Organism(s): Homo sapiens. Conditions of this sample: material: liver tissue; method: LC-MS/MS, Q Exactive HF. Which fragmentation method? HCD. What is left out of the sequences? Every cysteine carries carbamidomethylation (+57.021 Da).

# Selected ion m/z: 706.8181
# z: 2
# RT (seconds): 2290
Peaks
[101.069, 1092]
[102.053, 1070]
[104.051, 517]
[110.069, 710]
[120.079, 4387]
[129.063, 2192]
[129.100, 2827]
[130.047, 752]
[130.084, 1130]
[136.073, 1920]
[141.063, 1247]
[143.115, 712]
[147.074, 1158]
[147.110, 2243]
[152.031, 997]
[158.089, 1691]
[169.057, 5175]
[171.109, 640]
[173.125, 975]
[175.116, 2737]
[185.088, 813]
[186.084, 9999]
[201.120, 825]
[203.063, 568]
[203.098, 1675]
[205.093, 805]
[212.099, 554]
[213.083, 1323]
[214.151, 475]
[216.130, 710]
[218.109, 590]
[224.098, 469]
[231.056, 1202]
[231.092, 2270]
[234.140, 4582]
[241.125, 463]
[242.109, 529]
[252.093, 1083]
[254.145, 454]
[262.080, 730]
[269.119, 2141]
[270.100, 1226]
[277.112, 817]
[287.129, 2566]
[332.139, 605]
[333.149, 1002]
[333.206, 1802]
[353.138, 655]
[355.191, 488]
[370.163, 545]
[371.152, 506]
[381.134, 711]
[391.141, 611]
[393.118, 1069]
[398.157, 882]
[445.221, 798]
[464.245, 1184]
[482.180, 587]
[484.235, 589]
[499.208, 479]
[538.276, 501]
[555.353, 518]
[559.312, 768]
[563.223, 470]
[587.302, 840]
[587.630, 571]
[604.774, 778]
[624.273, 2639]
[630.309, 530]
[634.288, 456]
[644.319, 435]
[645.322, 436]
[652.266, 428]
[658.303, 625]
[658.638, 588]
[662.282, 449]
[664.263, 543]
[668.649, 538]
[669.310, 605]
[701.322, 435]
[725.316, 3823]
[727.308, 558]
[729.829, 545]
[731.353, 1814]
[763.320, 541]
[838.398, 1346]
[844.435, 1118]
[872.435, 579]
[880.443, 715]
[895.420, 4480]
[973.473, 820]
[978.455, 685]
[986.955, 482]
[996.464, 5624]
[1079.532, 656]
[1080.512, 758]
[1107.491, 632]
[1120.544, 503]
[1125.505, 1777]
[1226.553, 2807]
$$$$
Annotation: 147.110 y1 +K, 234.140 y2 +S, 333.206 y3 +V, 464.245 y4 +M, 624.273 y5 +C, 725.316 y6 +T, 838.398 y7 +L, 895.420 y8 +G, 996.464 y9 +T, 1125.505 y10 +E, 1226.553 y11 +T, 186.084 b2 +GQ, 287.129 b3 +T, 129.100 y1-H2O, 130.084 y1-NH3, 216.130 y2-H2O, 978.455 y9-H2O, 1107.491 y10-H2O, 604.774 y11-H2O 2+, 169.057 b2-NH3, 269.119 b3-H2O, 270.100 b3-NH3, 398.157 b4-H2O, 499.208 b5-H2O, 669.310 b7-H2O, 158.089 a2, 332.139 TET internal, 391.141 CMV internal, 393.118 TCM internal, 101.069 imm. Q, 102.053 imm. E, 104.051 imm. M
Possible sequences: {"GQTETGLTCMVSK with an M+1 precursor": 0.90}
Mods: only the fixed ones